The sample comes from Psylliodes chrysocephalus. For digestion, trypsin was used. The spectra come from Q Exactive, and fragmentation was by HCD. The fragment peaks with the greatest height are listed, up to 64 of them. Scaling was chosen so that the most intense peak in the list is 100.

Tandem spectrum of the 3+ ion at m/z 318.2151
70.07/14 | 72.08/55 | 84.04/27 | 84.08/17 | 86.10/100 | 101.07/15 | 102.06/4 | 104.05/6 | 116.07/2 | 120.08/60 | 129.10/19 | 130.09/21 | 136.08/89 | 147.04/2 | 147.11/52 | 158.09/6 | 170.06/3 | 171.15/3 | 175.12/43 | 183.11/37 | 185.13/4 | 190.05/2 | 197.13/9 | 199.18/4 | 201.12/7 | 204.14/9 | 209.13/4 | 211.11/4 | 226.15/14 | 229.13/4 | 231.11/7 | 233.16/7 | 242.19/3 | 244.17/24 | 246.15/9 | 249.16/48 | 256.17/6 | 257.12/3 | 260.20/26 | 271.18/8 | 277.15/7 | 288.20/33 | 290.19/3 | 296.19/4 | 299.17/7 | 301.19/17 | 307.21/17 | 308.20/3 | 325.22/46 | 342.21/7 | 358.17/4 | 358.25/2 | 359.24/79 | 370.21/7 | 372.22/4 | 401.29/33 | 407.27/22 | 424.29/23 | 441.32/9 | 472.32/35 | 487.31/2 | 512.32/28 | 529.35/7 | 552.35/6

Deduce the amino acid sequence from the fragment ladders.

The precursor m/z of 318.2151 at charge 3+ translates to a neutral mass of 951.623 Da.

Reading the y ions from the C-terminus, with water plus a proton (19.018) as the start:
y1 175.12: +156.10 = R
y2 288.20: +113.08 = L/I
y3 401.29: +113.09 = L/I
y4 529.35: +128.06 = Q
The gap from the last y ion to the whole peptide (MH+) is 423.28, which corresponds to an unread stretch

The b ladder begins at 1.007 (a proton) and is read from the N-terminus:
b2 226.15: +225.14 = a gap consistent with K + P
b3 325.22: +99.07 = V
b4 424.29: +99.07 = V
b5 552.35: +128.06 = Q
Remainder from the last b ion to MH+ minus water: 382.27 = an unread stretch

Together the steps give <gap 225.14>VVQLLR, with each open stretch written as its mass. Each L may be isoleucine.

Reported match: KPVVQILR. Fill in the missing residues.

225.14 Da is KP, whose residues add up to 225.148.
Whole peptide: calculated 951.623 Da, measured 951.623.

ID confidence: 0.99
Marked peaks: imm. L/I 86.10, imm. V 72.08, b3 325.22, y1 175.12, y2 288.20, y3 401.29, y4-NH3 512.32, imm. Q-NH3 84.04, b4 424.29, b4-NH3 407.27, imm. K-NH3 84.08, b3-H2O 307.21, imm. Q 101.07, imm. P 70.07, b2 226.15, b4-NH3++ 204.14, y2-NH3 271.18, y4 529.35, b5 552.35, y1-NH3 158.09, b2-NH3 209.13, internal PVV 296.19, b3-NH3 308.20